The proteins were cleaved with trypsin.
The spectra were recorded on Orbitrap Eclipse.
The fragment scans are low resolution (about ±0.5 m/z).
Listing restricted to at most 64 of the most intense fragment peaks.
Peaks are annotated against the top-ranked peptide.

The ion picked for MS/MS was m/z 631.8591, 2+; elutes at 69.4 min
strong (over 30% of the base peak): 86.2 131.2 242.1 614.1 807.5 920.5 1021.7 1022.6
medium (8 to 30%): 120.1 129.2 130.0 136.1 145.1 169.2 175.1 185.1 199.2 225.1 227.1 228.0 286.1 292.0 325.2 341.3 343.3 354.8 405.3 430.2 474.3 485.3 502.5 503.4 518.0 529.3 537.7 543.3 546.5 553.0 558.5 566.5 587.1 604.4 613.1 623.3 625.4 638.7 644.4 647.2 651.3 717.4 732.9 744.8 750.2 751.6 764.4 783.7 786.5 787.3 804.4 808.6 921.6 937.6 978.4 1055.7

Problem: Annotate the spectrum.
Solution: y1 at 175.1; y4 at 430.2; y5 at 529.3; y6 at 644.4; y7 at 807.5; y8 at 920.5; y9 at 1021.7; b2 at 242.1; b3 at 343.3; b2-NH3 at 225.1; b3-H2O at 325.2; b6-NH3 at 717.4; immonium Y at 136.1; y7 isotope at 808.6; y9 isotope at 1022.6

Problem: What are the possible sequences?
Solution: LQTLYDVVGVR - 99%

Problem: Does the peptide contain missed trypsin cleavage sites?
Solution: Missed cleavages: none.

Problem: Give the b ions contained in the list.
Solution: b2 and b3.